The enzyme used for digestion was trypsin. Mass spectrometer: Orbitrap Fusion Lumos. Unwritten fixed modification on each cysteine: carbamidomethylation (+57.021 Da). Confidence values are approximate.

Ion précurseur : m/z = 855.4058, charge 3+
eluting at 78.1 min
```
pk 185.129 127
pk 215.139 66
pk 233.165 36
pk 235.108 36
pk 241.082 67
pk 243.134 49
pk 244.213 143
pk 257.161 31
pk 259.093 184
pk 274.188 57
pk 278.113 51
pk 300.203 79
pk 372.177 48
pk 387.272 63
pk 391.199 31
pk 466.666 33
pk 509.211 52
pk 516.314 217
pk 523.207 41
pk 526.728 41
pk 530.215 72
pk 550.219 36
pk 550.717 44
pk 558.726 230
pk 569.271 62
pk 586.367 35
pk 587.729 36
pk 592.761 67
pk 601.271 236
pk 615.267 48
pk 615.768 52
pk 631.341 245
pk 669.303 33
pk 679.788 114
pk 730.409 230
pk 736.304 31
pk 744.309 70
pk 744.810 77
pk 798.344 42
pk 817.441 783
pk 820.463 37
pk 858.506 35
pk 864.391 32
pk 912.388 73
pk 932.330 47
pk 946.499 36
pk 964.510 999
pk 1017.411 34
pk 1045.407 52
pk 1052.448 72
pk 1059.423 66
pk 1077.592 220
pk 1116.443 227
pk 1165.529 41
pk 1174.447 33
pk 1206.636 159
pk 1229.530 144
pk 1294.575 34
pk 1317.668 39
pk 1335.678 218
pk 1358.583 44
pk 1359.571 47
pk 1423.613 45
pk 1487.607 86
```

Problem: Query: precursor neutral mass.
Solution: 2563.196 Da, where the mass equals 3 times (m/z − 1.00728).

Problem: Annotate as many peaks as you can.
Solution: 185.129 (b(2)); 215.139 (internal-IE-CO); 235.108 (internal-FS); 241.082 (internal-EE-H2O); 243.134 (internal-IE); 257.161 (y(2)-NH3); 259.093 (internal-EE); 274.188 (y(2)); 372.177 (internal-IEE); 387.272 (y(3)); 516.314 (y(4)); 530.215 (b(9)++); 550.219 (b(10)-NH3++); 550.717 (b(10)-NH3++ M+1); 558.726 (b(10)++); 615.267 (b(11)++); 615.768 (b(11)++ M+1); 631.341 (y(5)); 669.303 (b(6)); 679.788 (b(12)++); 730.409 (y(6)); 744.309 (b(13)++); 744.810 (b(13)++ M+1); 798.344 (b(7)); 817.441 (y(7)); 912.388 (b(8)); 946.499 (y(8)-H2O); 964.510 (y(8)); 1052.448 (b(10)-CH4SO); 1059.423 (b(9)); 1077.592 (y(9)); 1116.443 (b(10)); 1165.529 (b(11)-CH4SO); 1206.636 (y(10)); 1229.530 (b(11)); 1294.575 (b(12)-CH4SO); 1317.668 (y(11)-H2O); 1335.678 (y(11)); 1358.583 (b(12)); 1423.613 (b(13)-CH4SO); 1487.607 (b(13))

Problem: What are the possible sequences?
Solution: AIEM(+15.99)AHENM(+15.99)GIEELFSVDEIVR (confidence 99%)

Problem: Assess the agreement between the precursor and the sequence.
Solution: Compared with the calculated m/z (855.4051), the error amounts to +0.8 ppm.

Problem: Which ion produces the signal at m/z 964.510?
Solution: You are looking at y(8) at m/z 964.510, which corresponds to the last 8 residues (FSVDEIVR), charge 1+.